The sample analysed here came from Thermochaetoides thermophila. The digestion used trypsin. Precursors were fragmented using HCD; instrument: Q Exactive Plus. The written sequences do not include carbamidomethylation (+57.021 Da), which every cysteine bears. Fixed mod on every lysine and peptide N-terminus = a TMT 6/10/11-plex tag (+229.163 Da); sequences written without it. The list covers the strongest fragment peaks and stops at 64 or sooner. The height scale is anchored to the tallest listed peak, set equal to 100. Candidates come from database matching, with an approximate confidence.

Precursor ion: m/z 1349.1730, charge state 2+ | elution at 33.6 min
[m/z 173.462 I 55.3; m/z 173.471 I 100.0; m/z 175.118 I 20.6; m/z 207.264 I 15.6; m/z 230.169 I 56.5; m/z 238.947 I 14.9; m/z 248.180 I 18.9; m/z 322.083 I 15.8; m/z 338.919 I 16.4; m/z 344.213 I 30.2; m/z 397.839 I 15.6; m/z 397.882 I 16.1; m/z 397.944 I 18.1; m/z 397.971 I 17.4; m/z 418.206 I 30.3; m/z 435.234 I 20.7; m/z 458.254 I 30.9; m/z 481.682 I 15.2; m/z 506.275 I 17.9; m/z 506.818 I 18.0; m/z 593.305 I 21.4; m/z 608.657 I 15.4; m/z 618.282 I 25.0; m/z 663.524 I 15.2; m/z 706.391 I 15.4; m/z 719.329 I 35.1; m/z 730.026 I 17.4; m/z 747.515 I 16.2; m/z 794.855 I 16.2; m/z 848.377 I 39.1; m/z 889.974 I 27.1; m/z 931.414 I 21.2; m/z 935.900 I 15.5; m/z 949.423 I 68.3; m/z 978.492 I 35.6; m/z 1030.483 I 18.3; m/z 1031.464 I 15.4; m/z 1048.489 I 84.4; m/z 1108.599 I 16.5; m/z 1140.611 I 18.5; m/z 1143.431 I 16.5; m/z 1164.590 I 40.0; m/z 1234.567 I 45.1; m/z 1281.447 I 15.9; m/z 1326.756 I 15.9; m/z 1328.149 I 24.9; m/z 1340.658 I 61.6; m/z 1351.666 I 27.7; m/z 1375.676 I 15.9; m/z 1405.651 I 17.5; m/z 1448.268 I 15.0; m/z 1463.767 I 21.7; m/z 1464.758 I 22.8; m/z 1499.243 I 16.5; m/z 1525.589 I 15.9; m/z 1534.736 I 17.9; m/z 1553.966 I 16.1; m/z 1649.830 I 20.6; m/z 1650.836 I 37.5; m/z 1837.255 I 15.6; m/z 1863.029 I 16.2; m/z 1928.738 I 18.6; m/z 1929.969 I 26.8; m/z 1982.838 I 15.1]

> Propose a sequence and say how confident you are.
NNCTETVWLWSVGTNISAPYR [90%]

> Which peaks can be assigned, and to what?
175.118 y1
230.169 whole tag
344.213 b1
418.206 y3-NH3
435.234 y3
458.254 b2
506.275 y4
593.305 y5
618.282 b3
706.391 y6
719.329 b4
848.377 b5
931.414 b6-H2O
949.423 b6
978.492 y9
1030.483 b7-H2O
1031.464 b7-NH3
1048.489 b7
1164.590 y11
1234.567 b8
1340.658 p-NH3^2
1463.767 y13
1464.758 y13 M+1
1649.830 y14
1650.836 y14 M+1

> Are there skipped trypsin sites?
No.

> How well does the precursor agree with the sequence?
We calculate m/z 1349.1683, so the error is +3.5 ppm.

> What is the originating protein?
Bys1 family protein (CTHT_0027570, G0S763, Chaetomium thermophilum), residues 27 to 47.